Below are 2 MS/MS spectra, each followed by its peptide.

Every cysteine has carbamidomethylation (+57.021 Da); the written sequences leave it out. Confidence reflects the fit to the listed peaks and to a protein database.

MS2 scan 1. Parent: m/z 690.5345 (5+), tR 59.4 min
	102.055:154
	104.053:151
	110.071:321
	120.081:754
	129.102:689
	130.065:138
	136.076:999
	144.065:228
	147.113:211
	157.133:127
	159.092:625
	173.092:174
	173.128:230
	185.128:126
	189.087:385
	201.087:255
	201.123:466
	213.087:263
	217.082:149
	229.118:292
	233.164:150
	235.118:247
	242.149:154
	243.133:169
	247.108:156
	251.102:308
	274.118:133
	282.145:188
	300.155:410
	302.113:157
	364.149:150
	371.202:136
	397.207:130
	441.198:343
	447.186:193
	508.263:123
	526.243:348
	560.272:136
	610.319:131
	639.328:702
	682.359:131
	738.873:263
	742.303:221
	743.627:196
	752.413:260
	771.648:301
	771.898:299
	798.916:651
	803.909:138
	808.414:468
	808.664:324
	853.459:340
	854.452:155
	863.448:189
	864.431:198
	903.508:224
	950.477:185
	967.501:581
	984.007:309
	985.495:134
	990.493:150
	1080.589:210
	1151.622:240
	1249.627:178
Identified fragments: 136.076 = Y immonium, 129.102 = y1-H2O, 798.916 = y14^2, 159.092 = W immonium, 441.198 = internal-PDLD, 110.071 = H immonium, 984.007 = y18^2, 201.087 = b2, 742.303 = internal-PDLDWD, 147.113 = y1, 864.431 = y7, 447.186 = b4-H2O, 1249.627 = y11, 173.092 = a2, 102.055 = E immonium, 242.149 = internal-GAL, 364.149 = b3, 371.202 = y3, 560.272 = b5-H2O, 508.263 = y4
Proposed sequence: AEYTLPDLDWDYGALEPHISGQINELHHSK (0.90)
Calculated mass: 3447.6371 Da
Precursor error: -0.3 ppm
Protein's organism: Mycobacterium tuberculosis
Measured neutral mass: 3447.636 Da
Likely also present: EVALNTIIFM[Oxidation]GR (2+), giving 229.118 = b2, 300.155 = b3, 526.243 = y4, 639.328 = y5, 752.413 = y6, 853.459 = y7, 967.501 = y8, 1080.589 = y9, 1151.622 = y10

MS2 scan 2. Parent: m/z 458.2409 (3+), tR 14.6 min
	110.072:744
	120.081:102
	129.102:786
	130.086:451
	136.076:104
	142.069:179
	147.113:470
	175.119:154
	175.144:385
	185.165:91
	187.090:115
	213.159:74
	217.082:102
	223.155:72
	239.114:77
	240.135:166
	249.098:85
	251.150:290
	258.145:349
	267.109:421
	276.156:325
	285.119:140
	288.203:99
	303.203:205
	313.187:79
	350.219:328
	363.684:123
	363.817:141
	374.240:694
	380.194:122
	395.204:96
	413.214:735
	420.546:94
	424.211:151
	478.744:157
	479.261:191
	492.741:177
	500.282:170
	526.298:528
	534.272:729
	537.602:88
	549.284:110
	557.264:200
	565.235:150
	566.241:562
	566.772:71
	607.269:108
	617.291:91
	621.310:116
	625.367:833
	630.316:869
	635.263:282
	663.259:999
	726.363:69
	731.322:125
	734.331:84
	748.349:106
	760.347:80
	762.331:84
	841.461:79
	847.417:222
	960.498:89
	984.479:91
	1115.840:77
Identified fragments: 625.367 = b6, 129.102 = y1-H2O, 413.214 = b4, 526.298 = b5, 147.113 = y1, 130.086 = y1-NH3, 258.145 = y2-H2O, 276.156 = y2, 847.417 = y7, 424.211 = y7^2, 731.322 = y6-NH3, 748.349 = y6, 395.204 = b4-H2O, 960.498 = y8
Proposed sequence: QVNAIVDEVEEK (0.85)
Calculated mass: 1371.6882 Da
Precursor error: +9.2 ppm
Protein's organism: Mycobacterium tuberculosis
Measured neutral mass: 1371.701 Da

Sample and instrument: The study's record names Homo sapiens and Mycobacterium tuberculosis H37Rv. Proof-of-concept study testing whether pulmonary tuberculosis can be diagnosed from exhaled breath condensate (EBC) by detecting Mycobacterium tuberculosis lipids, lipoarabinomannan and proteins. Label-free proteomics compared individual EBCs from smear-positive adult TB patients and culture- or smear-positive children with healthy adults, healthy children and adults with bacterial pneumonia, and followed some children during anti-TB treatment. Experimental condition: material: exhaled breath condensate; extract: total protein, trypsin digest. enzyme=trypsin. The experiment used Q Exactive HF-X as its mass spectrometer.